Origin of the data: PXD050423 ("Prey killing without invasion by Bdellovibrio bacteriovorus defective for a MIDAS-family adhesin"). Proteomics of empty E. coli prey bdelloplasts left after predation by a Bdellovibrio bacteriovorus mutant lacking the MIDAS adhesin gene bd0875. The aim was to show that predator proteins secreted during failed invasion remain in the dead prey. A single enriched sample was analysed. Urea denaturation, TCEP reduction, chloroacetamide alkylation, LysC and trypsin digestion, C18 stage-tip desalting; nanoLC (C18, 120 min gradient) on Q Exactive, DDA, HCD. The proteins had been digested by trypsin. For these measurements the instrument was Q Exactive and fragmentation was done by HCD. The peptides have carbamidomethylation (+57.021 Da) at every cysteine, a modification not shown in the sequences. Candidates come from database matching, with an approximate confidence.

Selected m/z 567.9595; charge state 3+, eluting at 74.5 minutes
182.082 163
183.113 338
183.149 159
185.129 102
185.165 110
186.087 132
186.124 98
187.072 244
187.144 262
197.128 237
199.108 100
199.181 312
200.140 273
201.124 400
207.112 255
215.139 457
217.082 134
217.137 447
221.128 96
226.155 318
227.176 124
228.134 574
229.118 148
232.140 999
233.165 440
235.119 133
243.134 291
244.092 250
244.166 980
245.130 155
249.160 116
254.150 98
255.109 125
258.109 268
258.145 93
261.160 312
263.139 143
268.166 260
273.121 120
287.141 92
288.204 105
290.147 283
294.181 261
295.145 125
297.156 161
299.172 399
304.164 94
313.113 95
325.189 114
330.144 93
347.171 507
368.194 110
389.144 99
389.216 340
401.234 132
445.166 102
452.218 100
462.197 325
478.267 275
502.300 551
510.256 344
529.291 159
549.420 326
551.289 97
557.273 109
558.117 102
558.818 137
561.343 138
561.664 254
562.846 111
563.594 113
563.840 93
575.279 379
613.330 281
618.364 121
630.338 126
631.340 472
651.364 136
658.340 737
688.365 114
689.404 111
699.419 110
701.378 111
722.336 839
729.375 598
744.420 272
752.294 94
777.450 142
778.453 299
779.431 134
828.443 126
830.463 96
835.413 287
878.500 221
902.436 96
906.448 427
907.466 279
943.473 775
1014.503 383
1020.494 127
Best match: RMLQEAVDALLDN[Deamidated]GR
Confidence: 90%
PTMs: deamidation on N13 | Calculated mass: 1700.8516 Da | Backbone bonds with an ion: 11 of 14 | Precursor neutral mass: 1700.857 Da
Peak annotations: 232.140 y2; 347.171 y3; 462.197 y4; 575.279 y5; 688.365 y6; 401.234 b3; 201.124 b3^2+; 529.291 b4; 658.340 b5; 729.375 b6; 828.443 b7; 943.473 b8; 1014.503 b9; 330.144 y3-NH3; 445.166 y4-NH3; 557.273 y5-H2O; 630.338 a5; 701.378 a6